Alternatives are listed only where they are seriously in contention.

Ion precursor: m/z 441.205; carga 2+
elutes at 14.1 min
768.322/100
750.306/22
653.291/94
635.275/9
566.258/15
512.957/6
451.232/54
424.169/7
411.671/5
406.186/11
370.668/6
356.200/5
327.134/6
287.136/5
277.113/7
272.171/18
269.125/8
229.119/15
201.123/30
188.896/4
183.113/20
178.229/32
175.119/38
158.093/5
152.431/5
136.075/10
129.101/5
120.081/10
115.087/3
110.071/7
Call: LDSDFER - 99%
Modified residues: none
Chemical formula: C37H56N10O15
Matched intensity: 71%
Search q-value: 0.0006
Ions assigned: [(120.081, "F immonium"), (158.093, "y1-17"), (175.119, "y1"), (201.123, "a2"), (229.119, "b2"), (287.136, "y2-17"), (451.232, "y3"), (566.258, "y4"), (635.275, "y5-18"), (653.291, "y5"), (750.306, "y6-18"), (768.322, "y6")]

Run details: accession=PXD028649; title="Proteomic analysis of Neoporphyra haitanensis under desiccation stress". The sample analysed here came from Pyropia haitanensis. Recorded for this sample: material: thalli; treatment: hydrated (control). Digestion of the proteins employed trypsin. Tandem mass spectra were obtained on Orbitrap Fusion Lumos by means of HCD fragmentation.